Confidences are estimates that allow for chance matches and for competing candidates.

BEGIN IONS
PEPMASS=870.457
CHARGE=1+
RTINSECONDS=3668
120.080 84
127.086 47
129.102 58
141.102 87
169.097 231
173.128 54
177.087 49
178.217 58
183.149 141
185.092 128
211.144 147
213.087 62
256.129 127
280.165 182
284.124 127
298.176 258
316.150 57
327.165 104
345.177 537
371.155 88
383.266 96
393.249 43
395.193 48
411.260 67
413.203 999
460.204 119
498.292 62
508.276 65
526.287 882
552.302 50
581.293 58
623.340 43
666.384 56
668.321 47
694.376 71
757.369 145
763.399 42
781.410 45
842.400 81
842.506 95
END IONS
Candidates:
1. LPSLDPASA 99%
Backbone bonds with an ion: 8 of 8 | Organism: Homo sapiens | Observed mass: 869.450 Da | Order not shown by the fragments: none
Interpreted peaks: 141.102 is internal PA-CO, 169.097 is internal PA, 177.087 is y2+, 183.149 is a2+, 185.092 is internal PS, 211.144 is b2+, 213.087 is internal DP, 256.129 is internal PAS, 284.124 is internal DPA, 298.176 is b3+, 316.150 is internal SLD, 327.165 is y4-H2O+, 345.177 is y4+, 371.155 is internal DPAS, 383.266 is a4+, 393.249 is b4-H2O+, 411.260 is b4+, 413.203 is internal PSLD, 460.204 is y5+, 498.292 is a5+, 508.276 is b5-H2O+, 526.287 is b5+, 581.293 is internal PSLDPA, 623.340 is b6+, 666.384 is a7+, 694.376 is b7+, 757.369 is y8+, 763.399 is b8-H2O+, 781.410 is b8+

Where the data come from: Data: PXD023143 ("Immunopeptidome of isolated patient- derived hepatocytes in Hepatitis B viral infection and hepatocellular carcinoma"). This sample is of Homo sapiens origin. The sample: extract: HLA-I bound peptides (immunoprecipitation). Sample preparation did not include digestion with a protease. Acquired on Orbitrap Fusion Lumos with HCD.